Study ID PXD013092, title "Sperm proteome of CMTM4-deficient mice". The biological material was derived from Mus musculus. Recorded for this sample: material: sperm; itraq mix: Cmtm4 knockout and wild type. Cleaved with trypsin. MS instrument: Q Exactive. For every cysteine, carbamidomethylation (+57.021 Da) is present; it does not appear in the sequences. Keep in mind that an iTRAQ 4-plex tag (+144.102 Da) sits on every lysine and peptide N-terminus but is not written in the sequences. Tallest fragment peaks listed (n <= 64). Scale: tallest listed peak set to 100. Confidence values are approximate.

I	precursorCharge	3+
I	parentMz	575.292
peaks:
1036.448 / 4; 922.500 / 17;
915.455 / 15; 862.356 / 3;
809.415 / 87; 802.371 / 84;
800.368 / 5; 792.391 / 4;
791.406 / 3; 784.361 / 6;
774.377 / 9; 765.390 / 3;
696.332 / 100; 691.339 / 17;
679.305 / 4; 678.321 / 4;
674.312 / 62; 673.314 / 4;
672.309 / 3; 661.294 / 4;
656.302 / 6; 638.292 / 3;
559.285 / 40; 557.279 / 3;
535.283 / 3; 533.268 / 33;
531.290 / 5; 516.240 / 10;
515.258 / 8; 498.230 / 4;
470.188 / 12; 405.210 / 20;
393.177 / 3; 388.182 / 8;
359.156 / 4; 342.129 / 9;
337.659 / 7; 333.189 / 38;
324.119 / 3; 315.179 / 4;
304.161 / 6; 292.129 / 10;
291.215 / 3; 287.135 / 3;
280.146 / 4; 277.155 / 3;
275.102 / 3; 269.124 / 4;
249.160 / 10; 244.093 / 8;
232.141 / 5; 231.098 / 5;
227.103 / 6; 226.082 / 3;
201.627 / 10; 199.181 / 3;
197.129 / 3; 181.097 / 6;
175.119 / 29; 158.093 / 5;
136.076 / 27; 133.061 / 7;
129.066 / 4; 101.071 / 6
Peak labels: 175.119 y1; 304.161 y2; 405.210 y3; 533.268 y4; 696.332 y5; 809.415 y6; 922.500 y7; 232.141 b1; 333.189 b2; 559.285 b4; 674.312 b5; 802.371 b6; 915.455 b7; 158.093 y1-NH3; 287.135 y2-NH3; 388.182 y3-NH3; 515.258 y4-H2O; 516.240 y4-NH3; 678.321 y5-H2O; 679.305 y5-NH3; 791.406 y6-H2O; 792.391 y6-NH3; 315.179 b2-H2O; 656.302 b5-H2O; 784.361 b6-H2O; 531.290 a4; 774.377 a6; 227.103 int. PE; 231.098 int. TE; 244.093 int. DQ; 249.160 int. LY-CO; 277.155 int. LY; 292.129 int. YQ; 324.119 int. PED-H2O; 342.129 int. PED; 359.156 int. QTE; 393.177 int. YQT; 470.188 int. PEDQ; 101.071 imm Q; 136.076 imm Y
First choice: STPEDQILYQTER 99%
Mods: only the fixed ones
Elemental formula: C71[13C]3H118N19[15N]O27
Theoretical neutral mass: 1722.8546 Da
Source protein: Malectin (Mlec, Q6ZQI3)
Location: 90-102
Species: Mus musculus
Order taken from the database: P3-E4